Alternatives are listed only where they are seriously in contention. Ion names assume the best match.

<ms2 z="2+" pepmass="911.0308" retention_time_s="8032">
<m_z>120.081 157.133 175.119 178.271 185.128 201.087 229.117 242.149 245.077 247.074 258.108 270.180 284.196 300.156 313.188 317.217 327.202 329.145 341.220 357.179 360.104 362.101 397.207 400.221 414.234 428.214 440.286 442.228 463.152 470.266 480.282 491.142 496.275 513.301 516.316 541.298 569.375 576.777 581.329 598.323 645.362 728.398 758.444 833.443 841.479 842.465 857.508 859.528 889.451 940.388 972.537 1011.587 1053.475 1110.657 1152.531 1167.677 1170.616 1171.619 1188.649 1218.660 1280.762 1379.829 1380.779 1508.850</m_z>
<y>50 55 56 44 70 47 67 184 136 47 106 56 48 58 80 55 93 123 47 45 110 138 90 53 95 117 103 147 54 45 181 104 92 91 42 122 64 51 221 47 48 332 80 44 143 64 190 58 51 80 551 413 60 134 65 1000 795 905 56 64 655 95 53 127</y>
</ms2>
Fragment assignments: 317.217 = y3 +GLK; 480.282 = y4 +Y; 581.329 = y5 +T; 728.398 = y6 +F; 841.479 = y7 +I; 1011.587 = y9 +VA; 1110.657 = y10 +V; 1167.677 = y11 +G; 1280.762 = y12 +L; 1379.829 = y13 +V; 185.128 = b2 +LA; 242.149 = b3 +G; 313.188 = b4 +A; 442.228 = b5 +E; 541.298 = b6 +V; 157.133 = a2; 414.234 = a5; 513.301 = a6; 201.087 = internal-AE; 229.117 = internal-EV; 258.108 = internal-GAE; 270.180 = internal-VLG; 284.196 = internal-VAI; 300.156 = internal-AEV; 327.202 = internal-GVVA; 329.145 = internal-AGAE; 357.179 = internal-GAEV; 120.081 = imm(F)
Candidate: LAGAEVLGVVAIFTYGLK
How sure: high
Modified residues: none | Elemental formula: C87H141N19O23 | Theoretical neutral mass: 1820.0448 Da | Mass error: +1.2 ppm | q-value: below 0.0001 | From protein: Orotate phosphoribosyltransferase (pyrE, A0A641AA95) | Species: Staphylococcus aureus | Measured neutral mass: 1820.047 Da | Stretches of unproven order: L1-A2, V10-A11, G16-K18

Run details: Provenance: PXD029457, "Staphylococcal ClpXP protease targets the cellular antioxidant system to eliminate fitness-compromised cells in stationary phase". The sample was obtained from Staphylococcus aureus. Proteins were subjected to digestion with trypsin. MS/MS acquired on Orbitrap Fusion Lumos.